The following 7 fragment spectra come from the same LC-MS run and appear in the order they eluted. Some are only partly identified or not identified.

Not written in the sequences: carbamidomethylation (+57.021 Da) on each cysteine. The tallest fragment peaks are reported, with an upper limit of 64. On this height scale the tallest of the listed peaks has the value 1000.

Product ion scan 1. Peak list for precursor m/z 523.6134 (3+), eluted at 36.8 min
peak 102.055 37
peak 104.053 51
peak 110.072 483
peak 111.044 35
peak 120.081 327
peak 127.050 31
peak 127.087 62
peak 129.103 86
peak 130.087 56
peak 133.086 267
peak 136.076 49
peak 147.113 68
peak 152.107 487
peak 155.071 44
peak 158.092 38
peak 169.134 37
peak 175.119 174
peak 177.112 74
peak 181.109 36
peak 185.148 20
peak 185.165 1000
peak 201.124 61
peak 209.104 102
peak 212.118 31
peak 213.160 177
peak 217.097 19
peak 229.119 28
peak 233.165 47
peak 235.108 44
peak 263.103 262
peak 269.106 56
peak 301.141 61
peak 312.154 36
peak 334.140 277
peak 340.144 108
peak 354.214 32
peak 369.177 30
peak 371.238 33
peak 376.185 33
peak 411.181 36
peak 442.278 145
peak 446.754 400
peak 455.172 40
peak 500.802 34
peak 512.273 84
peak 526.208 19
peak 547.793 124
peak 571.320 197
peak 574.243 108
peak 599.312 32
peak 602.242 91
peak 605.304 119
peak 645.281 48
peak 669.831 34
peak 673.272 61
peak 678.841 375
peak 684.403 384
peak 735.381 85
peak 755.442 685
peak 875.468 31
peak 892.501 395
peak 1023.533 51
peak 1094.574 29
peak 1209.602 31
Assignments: y1 175.119, y2 371.238, y3 442.278, y4 571.320, y5 684.403, y6 755.442, y7 892.501, y7²⁺ 446.754, y8 1023.533, y8²⁺ 512.273, y9 1094.574, y9²⁺ 547.793, y10 1209.602, y10²⁺ 605.304, y11²⁺ 678.841, y12²⁺ 735.381, b2 213.160, y1-NH3 158.092, y2-NH3 354.214, y7-NH3 875.468, y11-H2O²⁺ 669.831, a2 185.165, HA-CO internal 181.109, HA internal 209.104, FD-CO internal 235.108, FD internal 263.103, MH internal 269.106, FDA internal 334.140, AMH internal 340.144, IFD internal 376.185, AMHA internal 411.181, DAMH internal 455.172, immonium E 102.055, immonium M 104.053, immonium H 110.072, immonium F 120.081
Candidate: VIFDAMHALEAK[+68.0262]R (99%)
Modified residues: crotonylation on K12
Formula: C71H113N19O19S
Share of listed intensity explained: 76%
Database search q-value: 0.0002
Protein's organism: Escherichia coli

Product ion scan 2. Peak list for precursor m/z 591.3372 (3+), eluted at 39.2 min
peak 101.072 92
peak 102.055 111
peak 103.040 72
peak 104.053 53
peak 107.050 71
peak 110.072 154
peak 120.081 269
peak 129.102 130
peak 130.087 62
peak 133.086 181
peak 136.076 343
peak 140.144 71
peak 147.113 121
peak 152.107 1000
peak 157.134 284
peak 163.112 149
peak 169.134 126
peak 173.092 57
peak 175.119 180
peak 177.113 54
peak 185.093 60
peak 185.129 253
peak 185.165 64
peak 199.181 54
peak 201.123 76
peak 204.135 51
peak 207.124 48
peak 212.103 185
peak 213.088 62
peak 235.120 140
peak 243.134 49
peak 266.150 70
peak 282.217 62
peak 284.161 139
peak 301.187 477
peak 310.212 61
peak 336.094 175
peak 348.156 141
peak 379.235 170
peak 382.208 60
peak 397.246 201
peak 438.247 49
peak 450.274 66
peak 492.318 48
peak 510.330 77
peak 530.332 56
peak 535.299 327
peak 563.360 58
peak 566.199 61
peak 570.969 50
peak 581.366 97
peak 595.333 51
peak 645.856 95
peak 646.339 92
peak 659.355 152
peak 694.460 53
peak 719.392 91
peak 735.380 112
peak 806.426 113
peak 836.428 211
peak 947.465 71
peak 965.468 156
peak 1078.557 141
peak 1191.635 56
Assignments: y1 147.113, y2 204.135, y3 301.187, y4 438.247, y5 535.299, y7 735.380, y8 836.428, y9 965.468, y10 1078.557, y11 1191.635, b2 185.129, b5 581.366, y1-H2O 129.102, y1-NH3 130.087, y3-NH3 284.161, y9-H2O 947.465, b5-H2O 563.360, a2 157.134, LSK[+68.0262]-H2O internal 379.235, LSK[+68.0262] internal 397.246, LSK[+68.0262]L internal 510.330, immonium E 102.055, immonium H 110.072
Candidate: LALSK[+68.0262]LLETAEPHPGK (99%)
Modified residues: crotonylation on K5
Formula: C81H134N20O24
Share of listed intensity explained: 41%
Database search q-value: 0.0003
Protein's organism: Escherichia coli

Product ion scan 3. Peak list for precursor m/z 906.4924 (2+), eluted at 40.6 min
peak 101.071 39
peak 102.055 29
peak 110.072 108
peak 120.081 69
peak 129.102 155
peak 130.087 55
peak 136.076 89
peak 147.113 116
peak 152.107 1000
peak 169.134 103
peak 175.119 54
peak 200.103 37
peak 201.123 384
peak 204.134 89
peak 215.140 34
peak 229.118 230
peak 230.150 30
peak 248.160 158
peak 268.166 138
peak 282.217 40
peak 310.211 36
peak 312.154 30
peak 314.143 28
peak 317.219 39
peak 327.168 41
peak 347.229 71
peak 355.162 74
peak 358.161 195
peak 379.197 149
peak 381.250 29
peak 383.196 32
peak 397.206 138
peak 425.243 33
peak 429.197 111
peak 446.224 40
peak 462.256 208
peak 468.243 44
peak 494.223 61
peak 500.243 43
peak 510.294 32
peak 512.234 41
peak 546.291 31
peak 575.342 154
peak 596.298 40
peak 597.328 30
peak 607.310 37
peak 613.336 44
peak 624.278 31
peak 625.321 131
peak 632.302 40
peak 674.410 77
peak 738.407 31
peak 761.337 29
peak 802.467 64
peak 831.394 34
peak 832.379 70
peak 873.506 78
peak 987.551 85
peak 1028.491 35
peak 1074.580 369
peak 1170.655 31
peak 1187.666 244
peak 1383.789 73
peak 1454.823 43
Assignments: y1 147.113, y2 248.160, y3 347.229, y4 462.256, y5 575.342, y6 674.410, y7 802.467, y8 873.506, y9 987.551, y10 1074.580, y11 1187.666, y12 1383.789, y13 1454.823, b2 229.118, b3 358.161, b4 429.197, b5 625.321, b6 738.407, y1-H2O 129.102, y1-NH3 130.087, y2-H2O 230.150, b5-H2O 607.310, a2 201.123, a5 597.328, AQ internal 200.103, AK[+68.0262] internal 268.166, K[+68.0262]L-CO internal 282.217, K[+68.0262]L internal 310.211, EAK[+68.0262]-H2O internal 379.197, AK[+68.0262]L internal 381.250, EAK[+68.0262] internal 397.206, IEAK[+68.0262] internal 510.294, immonium Q 101.071, immonium E 102.055
Candidate: DIEAK[+68.0262]LSNAQVIDVTK (99%)
Modified residues: crotonylation on K5
Formula: C79H134N20O28
Share of listed intensity explained: 61%
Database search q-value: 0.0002
Protein's organism: Escherichia coli

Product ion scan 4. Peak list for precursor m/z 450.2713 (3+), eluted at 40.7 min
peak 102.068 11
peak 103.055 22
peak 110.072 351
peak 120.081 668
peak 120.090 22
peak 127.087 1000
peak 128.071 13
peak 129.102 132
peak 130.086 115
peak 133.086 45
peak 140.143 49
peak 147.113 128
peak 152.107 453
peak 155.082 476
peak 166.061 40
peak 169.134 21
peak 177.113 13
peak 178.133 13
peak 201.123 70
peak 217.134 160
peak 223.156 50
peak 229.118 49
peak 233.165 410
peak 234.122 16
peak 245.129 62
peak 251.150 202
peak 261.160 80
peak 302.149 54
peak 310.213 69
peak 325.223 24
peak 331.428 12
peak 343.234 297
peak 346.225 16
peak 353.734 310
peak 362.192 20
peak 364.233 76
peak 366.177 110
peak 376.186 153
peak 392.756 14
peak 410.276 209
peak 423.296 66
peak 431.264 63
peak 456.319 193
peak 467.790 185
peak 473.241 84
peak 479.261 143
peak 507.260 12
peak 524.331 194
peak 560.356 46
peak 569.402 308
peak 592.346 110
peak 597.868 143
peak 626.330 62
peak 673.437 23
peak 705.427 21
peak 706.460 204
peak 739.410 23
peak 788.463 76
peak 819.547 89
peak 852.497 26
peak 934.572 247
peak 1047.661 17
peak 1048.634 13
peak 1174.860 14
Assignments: y1 147.113, y2 343.234, y3 456.319, y4 569.402, y5 706.460, y5²⁺ 353.734, y6 819.547, y6²⁺ 410.276, y7 934.572, y7²⁺ 467.790, y8 1047.661, y8²⁺ 524.331, y9²⁺ 597.868, y10³⁺ 431.264, b2 155.082, b3 302.149, y1-H2O 129.102, y1-NH3 130.086, y2-H2O 325.223, a2 127.087, ID-CO internal 201.123, PF-CO internal 217.134, LH-CO internal 223.156, ID internal 229.118, FI-CO internal 233.165, PF internal 245.129, LH internal 251.150, FI internal 261.160, LK[+68.0262] internal 310.213, LHL internal 364.233, DLH internal 366.177, FID internal 376.186, LLK[+68.0262] internal 423.296, PFID internal 473.241, IDLH internal 479.261, HLLK[+68.0262] internal 560.356, immonium H 110.072, immonium F 120.081
Candidate: GPFIDLHLLK[+68.0262]K (99%)
Modified residues: crotonylation on K10
Formula: C66H105N15O15
Share of listed intensity explained: 86%
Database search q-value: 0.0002
Protein's organism: Escherichia coli

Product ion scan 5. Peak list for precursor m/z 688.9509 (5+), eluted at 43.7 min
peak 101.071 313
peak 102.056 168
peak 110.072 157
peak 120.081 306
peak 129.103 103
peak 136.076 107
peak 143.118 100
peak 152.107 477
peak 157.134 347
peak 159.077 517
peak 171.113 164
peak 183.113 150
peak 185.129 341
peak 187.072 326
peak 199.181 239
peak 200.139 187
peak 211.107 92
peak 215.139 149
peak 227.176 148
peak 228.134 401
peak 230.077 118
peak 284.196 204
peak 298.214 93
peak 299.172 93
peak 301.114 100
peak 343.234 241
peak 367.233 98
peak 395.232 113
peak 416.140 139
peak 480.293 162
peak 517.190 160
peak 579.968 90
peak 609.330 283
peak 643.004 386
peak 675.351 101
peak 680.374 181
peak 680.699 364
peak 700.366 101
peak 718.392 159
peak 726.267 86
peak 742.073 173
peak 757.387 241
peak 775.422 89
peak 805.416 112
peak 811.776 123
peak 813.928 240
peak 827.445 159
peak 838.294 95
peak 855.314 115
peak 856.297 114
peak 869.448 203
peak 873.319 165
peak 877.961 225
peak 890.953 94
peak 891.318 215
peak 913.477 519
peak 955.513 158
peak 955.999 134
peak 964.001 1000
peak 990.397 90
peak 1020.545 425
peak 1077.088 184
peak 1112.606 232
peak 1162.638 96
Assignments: y2 343.234, y3 480.293, y4 609.330, y5 680.374, y6 827.445, y11²⁺ 700.366, y12²⁺ 757.387, y13²⁺ 813.928, y14²⁺ 877.961, y15²⁺ 913.477, y16²⁺ 964.001, y16³⁺ 643.004, y17²⁺ 1020.545, y17³⁺ 680.699, y18²⁺ 1077.088, y18³⁺ 718.392, y19²⁺ 1112.606, y19³⁺ 742.073, b2 187.072, b3 301.114, b4 416.140, b5 517.190, b10 990.397, y1-H2O 129.103, y13-NH3²⁺ 805.416, y14-NH3²⁺ 869.448, b9-H2O 873.319, a2 159.077, VA-CO internal 143.118, AL-CO internal 157.134, VA internal 171.113, AL internal 185.129, LL-CO internal 199.181, VQ-CO internal 200.139, LT internal 215.139, LL internal 227.176, VQ internal 228.134, ND internal 230.077, VAL internal 284.196, ALL internal 298.214, QVA internal 299.172, immonium Q 101.071, immonium E 102.056, immonium H 110.072, immonium F 120.081
Candidate: DANDTGSTEVQVALLTAQINHLQGHFAEHK[+68.0262]K (95%)
Modified residues: crotonylation on K30
Formula: C149H234N44O50
Share of listed intensity explained: 81%
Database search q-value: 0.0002
Protein's organism: Escherichia coli

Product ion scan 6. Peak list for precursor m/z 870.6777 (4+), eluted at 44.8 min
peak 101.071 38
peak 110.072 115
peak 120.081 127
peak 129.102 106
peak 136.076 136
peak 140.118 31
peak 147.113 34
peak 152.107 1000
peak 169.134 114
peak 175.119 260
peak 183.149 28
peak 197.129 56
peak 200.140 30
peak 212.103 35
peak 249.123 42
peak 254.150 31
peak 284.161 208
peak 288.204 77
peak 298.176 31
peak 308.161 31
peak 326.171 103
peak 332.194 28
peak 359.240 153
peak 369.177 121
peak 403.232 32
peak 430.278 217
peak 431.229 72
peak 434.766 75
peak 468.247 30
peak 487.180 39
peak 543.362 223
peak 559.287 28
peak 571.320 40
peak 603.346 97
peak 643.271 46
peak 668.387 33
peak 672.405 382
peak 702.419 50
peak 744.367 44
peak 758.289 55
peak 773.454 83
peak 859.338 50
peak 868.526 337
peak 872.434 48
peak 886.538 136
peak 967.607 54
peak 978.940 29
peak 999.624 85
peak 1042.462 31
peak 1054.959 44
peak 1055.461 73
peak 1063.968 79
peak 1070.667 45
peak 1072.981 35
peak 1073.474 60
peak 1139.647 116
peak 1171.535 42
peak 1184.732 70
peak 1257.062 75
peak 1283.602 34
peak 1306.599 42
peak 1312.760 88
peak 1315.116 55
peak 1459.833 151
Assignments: y1 175.119, y2 288.204, y3 359.240, y4 430.278, y5 543.362, y6 672.405, y7 868.526, y7²⁺ 434.766, y10 1139.647, y12²⁺ 668.387, b4 487.180, b6 643.271, b7 758.289, b8 859.338, b18²⁺ 978.940, b20²⁺ 1072.981, b24²⁺ 1257.062, b25²⁺ 1306.599, b20-H2O²⁺ 1063.968, PV-CO internal 169.134, PV internal 197.129, PVG internal 254.150, TPV internal 298.176, K[+68.0262]E-H2O internal 308.161, K[+68.0262]E internal 326.171, PVGD internal 369.177, GDVK[+68.0262] internal 468.247, immonium H 110.072, immonium Y 136.076, b20²⁺ 13C 1073.474
Candidate: MAM[+15.9949]HGVDTPIDYLNSHGTSTPVGDVK[+68.0262]ELAAIR (50%); M[+15.9949]AMHGVDTPIDYLNSHGTSTPVGDVK[+68.0262]ELAAIR (40%)
Localization is not certain.
Protein's organism: Escherichia coli

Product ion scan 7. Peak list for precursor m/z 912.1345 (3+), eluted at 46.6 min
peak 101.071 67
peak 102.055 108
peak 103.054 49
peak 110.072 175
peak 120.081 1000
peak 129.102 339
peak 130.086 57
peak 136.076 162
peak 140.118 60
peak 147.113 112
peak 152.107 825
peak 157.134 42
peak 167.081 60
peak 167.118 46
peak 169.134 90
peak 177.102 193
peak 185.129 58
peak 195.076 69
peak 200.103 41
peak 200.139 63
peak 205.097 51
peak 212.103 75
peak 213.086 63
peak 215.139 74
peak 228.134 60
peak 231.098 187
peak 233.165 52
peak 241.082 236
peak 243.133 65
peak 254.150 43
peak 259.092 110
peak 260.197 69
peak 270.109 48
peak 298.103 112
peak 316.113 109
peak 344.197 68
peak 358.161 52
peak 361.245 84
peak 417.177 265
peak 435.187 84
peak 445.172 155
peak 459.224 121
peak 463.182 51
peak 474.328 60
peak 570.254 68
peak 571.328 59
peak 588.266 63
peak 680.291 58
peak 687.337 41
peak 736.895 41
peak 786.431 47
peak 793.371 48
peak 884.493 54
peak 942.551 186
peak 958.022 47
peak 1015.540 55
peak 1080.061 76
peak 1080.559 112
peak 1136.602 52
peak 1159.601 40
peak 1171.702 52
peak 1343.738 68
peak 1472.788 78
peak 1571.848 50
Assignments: y1 147.113, y2 260.197, y3 361.245, y4 474.328, y8 942.551, y10 1171.702, y12 1343.738, y13 1472.788, y13²⁺ 736.895, y14 1571.848, y14²⁺ 786.431, y15²⁺ 884.493, y16²⁺ 958.022, y17²⁺ 1015.540, y18²⁺ 1080.061, y19²⁺ 1136.602, b2 259.092, b3 316.113, b4 463.182, y1-H2O 129.102, y1-NH3 130.086, b2-H2O 241.082, b3-H2O 298.103, b4-H2O 445.172, a1 102.055, a2 231.098, a4 435.187, GF-CO internal 177.102, GF internal 205.097, LT internal 215.139, IE internal 243.133, FK[+68.0262] internal 344.197, IED internal 358.161, DFK[+68.0262] internal 459.224, EDFK[+68.0262] internal 588.266, immonium F 120.081, y18²⁺ 13C 1080.559
Candidate: EEGFIEDFK[+68.0262]VEGDTKPELELTLK (90%)
Modified residues: crotonylation on K9
Formula: C124H192N26O43
Share of listed intensity explained: 62%
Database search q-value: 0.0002
Protein's organism: Escherichia coli

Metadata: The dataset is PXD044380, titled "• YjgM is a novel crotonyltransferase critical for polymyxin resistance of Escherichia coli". Sample origin: Escherichia coli. Conditions of this sample: material: whole-cell protein; genotype: wild type; extract: crotonyl-lysine peptide enrichment. Proteins were cut into peptides with trypsin. Which instrument and fragmentation? Q Exactive and HCD.